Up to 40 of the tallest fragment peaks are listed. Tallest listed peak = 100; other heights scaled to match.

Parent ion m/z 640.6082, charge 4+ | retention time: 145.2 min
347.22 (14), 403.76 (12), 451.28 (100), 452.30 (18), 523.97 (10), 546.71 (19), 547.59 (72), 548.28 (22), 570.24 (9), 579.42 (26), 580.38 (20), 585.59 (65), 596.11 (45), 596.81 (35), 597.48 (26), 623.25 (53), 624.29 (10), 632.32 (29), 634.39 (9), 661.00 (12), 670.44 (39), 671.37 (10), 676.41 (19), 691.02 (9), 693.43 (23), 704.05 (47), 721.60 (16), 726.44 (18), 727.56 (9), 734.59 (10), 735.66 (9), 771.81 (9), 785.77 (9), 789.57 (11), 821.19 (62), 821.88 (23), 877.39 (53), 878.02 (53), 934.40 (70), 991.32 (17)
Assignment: (+304.21)-C(+57.02)LDEVANHVVQALLNQK(+304.21)
Certainty: high
Competing matches: none found
Modified residues: a TMTpro tag on the N-terminus, carbamidomethylation on C1 and a TMTpro tag on K17 | Molecular formula: C99[13C]14H189N27[15N]4O33S | Bond coverage: 7 of 16 | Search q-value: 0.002 | Protein: Nck-associated protein 5-like (NCKAP5L, Q9HCH0) | Protein positions: 61-77 | Species: Homo sapiens | Order not shown by the fragments: C1-D3, E4-V10, L14-N15
Fragment ions:
347.22	y3++ or b3++
403.76	y4++
451.28	y1
452.30	y1 isotope
579.42	y2
623.25	y14+++
693.43	y3 or b3
721.60	b10++
785.77	b11++
789.57	y4-NH3
821.19	b12++
877.39	b13++
934.40	y14++ or b14++

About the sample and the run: Sampled organism(s): Homo sapiens. The sample: strain: HEK293A; material: cells; extract: streptavidin pulldown of biotinylated proteins; multiplexed conditions: Galphaq(Q209L)-TurboID, Galphaq(wild type)-TurboID, TurboID-CaaX control. Enzyme used for proteolysis: trypsin. Mass spectrometer: Orbitrap Fusion. Fragmentation method: CID. Expect fragment mass errors of up to 0.5 m/z.